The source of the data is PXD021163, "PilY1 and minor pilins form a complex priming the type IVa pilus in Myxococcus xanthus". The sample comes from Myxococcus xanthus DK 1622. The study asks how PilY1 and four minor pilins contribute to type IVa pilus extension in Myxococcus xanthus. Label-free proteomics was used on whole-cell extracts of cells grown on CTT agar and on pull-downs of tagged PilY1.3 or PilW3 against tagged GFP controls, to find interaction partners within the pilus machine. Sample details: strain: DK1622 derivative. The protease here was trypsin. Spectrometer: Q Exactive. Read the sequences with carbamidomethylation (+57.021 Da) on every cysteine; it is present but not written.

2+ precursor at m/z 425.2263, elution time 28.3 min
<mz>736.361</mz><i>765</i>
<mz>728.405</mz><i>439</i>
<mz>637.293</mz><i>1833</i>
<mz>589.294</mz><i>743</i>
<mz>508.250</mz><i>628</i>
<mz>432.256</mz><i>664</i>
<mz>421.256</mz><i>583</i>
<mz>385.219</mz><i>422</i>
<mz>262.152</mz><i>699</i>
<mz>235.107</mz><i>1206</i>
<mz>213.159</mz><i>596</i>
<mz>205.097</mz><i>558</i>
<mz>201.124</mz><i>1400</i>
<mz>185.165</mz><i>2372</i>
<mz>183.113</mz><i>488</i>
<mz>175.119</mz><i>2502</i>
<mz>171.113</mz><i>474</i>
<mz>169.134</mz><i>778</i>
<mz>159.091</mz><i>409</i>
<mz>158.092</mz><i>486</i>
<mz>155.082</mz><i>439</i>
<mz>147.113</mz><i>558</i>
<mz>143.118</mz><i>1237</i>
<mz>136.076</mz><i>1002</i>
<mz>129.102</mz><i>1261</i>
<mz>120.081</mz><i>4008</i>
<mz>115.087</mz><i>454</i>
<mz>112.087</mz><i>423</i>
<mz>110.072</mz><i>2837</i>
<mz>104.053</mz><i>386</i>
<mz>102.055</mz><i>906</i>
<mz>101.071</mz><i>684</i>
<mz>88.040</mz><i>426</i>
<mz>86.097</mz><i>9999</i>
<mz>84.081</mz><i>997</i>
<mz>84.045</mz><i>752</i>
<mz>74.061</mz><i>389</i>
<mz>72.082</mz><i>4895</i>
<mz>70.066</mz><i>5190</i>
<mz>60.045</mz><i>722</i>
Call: LVEGFER
Conf.: high
Alternatives: none found
Modifications: none
Bond coverage: 4 of 6
From protein: Sigma-54 dependent transcriptional regulator, Fis family (MXAN_0116, Q1DG24)
Position in protein: 397-403
Organism: Myxococcus xanthus
Measured neutral mass: 848.438 Da
Order not fixed by the main ion series: G4-E6
Ion assignments: 86.097: immonium L/I, 72.082: immonium V, 120.081: immonium F, 175.119: y1+, 185.165: a2+, 637.293: y5+, 102.055: immonium E, 736.361: y6+, 84.045: immonium E-H2O, 508.250: y4+, 213.159: b2+, 205.097: int. GF, 158.092: y1-NH3+, 112.087: immonium R-NH3